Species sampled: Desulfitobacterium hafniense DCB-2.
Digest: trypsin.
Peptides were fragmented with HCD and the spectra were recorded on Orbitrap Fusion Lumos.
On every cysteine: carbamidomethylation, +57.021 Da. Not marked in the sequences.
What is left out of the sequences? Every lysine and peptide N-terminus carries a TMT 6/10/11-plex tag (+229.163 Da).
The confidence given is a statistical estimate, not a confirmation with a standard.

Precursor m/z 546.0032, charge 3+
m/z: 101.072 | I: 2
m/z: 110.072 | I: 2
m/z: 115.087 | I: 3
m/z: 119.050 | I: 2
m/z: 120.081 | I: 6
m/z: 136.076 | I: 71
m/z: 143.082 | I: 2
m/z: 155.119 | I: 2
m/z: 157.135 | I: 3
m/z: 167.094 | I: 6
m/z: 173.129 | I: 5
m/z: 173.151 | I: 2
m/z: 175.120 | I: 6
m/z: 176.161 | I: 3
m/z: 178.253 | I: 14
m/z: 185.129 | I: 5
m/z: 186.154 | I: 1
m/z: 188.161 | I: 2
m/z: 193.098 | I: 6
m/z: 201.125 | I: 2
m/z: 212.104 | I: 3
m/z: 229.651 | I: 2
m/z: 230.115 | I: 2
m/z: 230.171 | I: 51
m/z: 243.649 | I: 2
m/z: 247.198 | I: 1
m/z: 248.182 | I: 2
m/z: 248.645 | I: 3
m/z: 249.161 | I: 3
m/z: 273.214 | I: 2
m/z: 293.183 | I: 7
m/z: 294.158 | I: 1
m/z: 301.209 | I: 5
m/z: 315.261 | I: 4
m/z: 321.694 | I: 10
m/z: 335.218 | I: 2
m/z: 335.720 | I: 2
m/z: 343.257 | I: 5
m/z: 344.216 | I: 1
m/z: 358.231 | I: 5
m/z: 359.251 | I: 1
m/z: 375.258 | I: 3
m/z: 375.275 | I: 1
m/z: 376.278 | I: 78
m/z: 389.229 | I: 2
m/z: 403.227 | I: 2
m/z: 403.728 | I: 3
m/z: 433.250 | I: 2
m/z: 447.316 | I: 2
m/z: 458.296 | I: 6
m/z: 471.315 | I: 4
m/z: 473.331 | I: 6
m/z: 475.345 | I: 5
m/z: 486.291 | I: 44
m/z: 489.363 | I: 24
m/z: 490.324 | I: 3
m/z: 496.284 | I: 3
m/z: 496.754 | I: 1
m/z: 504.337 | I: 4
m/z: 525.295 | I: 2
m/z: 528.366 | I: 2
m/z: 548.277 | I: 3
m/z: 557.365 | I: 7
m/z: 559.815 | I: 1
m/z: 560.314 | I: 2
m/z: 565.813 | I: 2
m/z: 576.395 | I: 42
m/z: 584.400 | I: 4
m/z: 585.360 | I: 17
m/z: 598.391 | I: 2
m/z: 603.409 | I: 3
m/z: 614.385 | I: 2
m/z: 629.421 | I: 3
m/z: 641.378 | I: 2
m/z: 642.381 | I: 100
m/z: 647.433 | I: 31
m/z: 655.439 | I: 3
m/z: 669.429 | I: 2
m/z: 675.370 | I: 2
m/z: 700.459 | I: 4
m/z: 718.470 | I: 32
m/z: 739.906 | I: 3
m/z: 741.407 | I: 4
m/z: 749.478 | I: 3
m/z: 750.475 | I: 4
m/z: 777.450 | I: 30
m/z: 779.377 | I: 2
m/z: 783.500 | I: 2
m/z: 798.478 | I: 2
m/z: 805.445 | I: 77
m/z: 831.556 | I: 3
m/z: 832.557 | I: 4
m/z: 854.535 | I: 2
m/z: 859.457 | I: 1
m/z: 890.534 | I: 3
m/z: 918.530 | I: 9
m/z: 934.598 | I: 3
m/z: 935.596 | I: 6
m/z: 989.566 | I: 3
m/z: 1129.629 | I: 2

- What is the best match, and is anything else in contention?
  AGQVGYIAASIK
P(correct): 99%

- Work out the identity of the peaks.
  - b5, 642.381
- y1, 376.278
- b6, 805.445
- Y immonium, 136.076
- whole tag, 230.171
- b3, 486.291
- y3, 576.395
- y5, 718.470
- y4, 647.433
- a6, 777.450
- y2, 489.363
- b4, 585.360
- b7, 918.530
- a4, 557.365
- a3, 458.296
- b1, 301.209
- int(SI-CO), 173.129
- int(IA), 185.129
- b2, 358.231
- y5-H2O, 700.459
- y4-H2O, 629.421
- b8, 989.566
- int(AAS-H2O), 212.104
- int(AA-CO), 115.087
- int(IA-CO), 157.135
- y6, 831.556
- a7, 890.534
- int(AAS), 230.115
- a1, 273.214
- int(AA), 143.082
- b10-H2O, 1129.629
- int(VGYI), 433.250
- a5, 614.385
- int(SI), 201.125
- Q immonium, 101.072
- y1-NH3, 359.251

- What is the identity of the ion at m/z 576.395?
  That's y3 at m/z 576.395, in other words the last 3 residues (SIK), charge 1+.

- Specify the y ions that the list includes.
  y1, y2, y3, y4, y5 and y6.

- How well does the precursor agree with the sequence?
  The theoretical m/z is 545.9993, which gives an error of +7.1 ppm.

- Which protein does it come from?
  Elongation factor 4 (lepA, B8FUP2), residues 256 to 267.